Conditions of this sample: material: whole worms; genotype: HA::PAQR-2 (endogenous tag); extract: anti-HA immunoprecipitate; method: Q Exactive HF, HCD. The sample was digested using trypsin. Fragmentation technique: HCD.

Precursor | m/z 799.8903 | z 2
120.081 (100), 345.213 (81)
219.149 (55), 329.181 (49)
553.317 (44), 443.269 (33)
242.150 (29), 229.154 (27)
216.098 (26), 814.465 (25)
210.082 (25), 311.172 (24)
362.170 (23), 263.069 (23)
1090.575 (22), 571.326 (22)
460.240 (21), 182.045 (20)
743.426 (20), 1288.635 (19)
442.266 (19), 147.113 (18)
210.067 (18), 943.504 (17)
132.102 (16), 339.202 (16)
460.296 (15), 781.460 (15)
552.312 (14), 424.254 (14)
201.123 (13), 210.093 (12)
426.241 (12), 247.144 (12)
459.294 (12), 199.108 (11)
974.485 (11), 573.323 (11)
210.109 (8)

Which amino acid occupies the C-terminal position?
Lysine [K].

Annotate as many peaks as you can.
imm F at 120.081, y3 at 345.213, a2 at 219.149, AGI internal at 242.150, y8 at 814.465, b3 at 362.170, DM[Oxidation] internal at 263.069, y10 at 1090.575, y4 at 460.240, y7 at 743.426, y12-CH4SO at 1288.635, y1 at 147.113, y9 at 943.504, b2 at 247.144, PT internal at 199.108, y5 at 573.323

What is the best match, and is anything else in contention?
FVDM[Oxidation]FEAGIIDPTK (99%)